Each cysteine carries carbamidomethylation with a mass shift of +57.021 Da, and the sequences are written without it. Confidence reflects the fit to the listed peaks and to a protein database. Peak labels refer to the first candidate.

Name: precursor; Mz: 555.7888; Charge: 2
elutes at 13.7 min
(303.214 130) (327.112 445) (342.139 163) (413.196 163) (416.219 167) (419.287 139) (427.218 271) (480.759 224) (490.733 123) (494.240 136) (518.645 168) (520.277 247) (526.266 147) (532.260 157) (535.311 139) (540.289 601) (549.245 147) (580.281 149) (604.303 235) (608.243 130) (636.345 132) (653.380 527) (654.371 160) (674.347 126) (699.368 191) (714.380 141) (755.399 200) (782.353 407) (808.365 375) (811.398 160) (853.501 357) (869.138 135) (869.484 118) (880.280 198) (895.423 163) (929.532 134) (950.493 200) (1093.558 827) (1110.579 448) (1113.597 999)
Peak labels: 540.289: y4 | 653.380: y5 +I | 853.501: y7 +SI | 636.345: y5-NH3 | 327.112: b3-H2O | 1110.579: prec
Call: CPSIILHDR
Estimated confidence: fairly high
Molecular formula: C47H79N15O14S
Theoretical neutral mass: 1109.5652 Da
Precursor error: -1.9 ppm
Intensity explained: 25%
Cleavages seen: 3 of 8

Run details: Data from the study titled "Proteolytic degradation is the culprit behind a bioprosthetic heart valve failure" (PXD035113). This one is from Homo sapiens. Proteins were cut into peptides with trypsin. Instrument: maXis.